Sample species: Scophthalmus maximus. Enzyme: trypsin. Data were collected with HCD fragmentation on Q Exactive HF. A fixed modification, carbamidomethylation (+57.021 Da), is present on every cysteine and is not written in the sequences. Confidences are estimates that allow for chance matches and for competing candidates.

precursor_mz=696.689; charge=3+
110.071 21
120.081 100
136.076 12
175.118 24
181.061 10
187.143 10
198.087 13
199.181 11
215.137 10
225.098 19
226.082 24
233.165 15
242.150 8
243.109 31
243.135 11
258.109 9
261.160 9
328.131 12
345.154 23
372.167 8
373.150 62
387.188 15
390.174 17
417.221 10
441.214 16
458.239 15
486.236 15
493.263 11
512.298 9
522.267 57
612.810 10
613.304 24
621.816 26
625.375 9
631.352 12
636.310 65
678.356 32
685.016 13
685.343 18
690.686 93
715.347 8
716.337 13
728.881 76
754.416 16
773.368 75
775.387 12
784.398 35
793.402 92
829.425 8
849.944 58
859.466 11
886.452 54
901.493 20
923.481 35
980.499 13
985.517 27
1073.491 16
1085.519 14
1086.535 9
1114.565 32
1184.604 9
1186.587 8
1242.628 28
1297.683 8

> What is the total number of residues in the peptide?
Its length is 17 residues.

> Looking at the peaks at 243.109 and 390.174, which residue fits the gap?
The interval measures 147.065 and matches phenylalanine (F), residue mass 147.068.

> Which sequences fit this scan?
QNFLETIQEVLHNPSYR (secure)

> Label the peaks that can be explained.
imm. F = 120.081; parent-H2O 3+ = 690.686; y13 2+ = 793.402; y12 2+ = 728.881; y6 = 773.368; y5 = 636.310; b3-NH3 = 373.150; y14 2+ = 849.944; y4 = 522.267; y7 = 886.452; y13-H2O 2+ = 784.398; y15 2+ = 923.481; y11 2+ = 678.356; y9 = 1114.565; b2 = 243.109; y10 = 1242.628; y8 = 985.517; y10 2+ = 621.816; b2-NH3 = 226.082; y10-NH3 2+ = 613.304; y1 = 175.118; imm. H = 110.071; b2-H2O = 225.098; b3 = 390.174; b4-NH3 = 486.236; y6 2+ = 387.188; int FL-CO = 233.165; b9-H2O = 1085.519; y16 2+ = 980.499; b13-NH3 2+ = 775.387; imm. Y = 136.076; int LE = 243.135; y8 2+ = 493.263; int TI-CO = 187.143; int TI = 215.137; y10-H2O 2+ = 612.810; int QE = 258.109; b10-H2O = 1184.604; int FL = 261.160; b3-H2O = 372.167; int IQ = 242.150; b11-H2O = 1297.683; b6-H2O = 715.347

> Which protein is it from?
UDP-glucuronosyltransferase (F2P81_022751, A0A2U9CND9), residues 427 to 443; it is shared, with other genes numbering 1.